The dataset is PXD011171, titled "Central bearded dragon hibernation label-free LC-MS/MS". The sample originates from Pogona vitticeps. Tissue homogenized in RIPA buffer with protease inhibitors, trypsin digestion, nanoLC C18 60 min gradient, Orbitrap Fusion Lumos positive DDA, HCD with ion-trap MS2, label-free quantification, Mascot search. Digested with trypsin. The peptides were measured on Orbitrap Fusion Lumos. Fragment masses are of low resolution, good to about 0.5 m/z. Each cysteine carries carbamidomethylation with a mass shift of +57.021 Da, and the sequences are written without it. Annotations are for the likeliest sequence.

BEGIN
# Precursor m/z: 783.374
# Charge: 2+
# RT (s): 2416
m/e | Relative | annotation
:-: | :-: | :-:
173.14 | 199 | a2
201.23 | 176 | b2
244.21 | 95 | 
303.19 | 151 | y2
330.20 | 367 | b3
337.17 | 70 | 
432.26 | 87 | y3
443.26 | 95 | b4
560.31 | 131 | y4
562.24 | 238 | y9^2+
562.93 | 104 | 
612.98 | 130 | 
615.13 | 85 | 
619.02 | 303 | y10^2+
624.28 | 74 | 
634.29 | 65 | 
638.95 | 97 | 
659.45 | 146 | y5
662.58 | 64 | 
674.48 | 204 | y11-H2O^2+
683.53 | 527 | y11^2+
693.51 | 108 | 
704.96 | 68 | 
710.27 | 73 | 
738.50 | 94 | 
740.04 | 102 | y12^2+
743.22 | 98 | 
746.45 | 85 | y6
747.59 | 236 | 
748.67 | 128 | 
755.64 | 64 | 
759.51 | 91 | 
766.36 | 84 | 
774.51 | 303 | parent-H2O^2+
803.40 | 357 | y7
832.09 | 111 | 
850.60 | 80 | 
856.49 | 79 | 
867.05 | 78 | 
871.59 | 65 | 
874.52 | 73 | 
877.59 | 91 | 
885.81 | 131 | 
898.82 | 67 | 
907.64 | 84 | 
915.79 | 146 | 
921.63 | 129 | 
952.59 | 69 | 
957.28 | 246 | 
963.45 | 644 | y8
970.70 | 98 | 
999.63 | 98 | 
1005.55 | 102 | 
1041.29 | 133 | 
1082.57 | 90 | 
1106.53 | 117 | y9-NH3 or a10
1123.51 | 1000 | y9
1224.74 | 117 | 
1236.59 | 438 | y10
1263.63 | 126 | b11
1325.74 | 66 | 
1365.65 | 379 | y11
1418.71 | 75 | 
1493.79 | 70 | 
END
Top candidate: SIELCCGSVKEQR (prob. 99%)
Modifications: only the fixed ones | Elemental formula: C62H108N20O23S2 | Intensity explained: 60% | Bonds covered: 11 of 12 | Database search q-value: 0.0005 | Taxon: Pogona vitticeps | Order not fixed by the main ion series: Q12-R13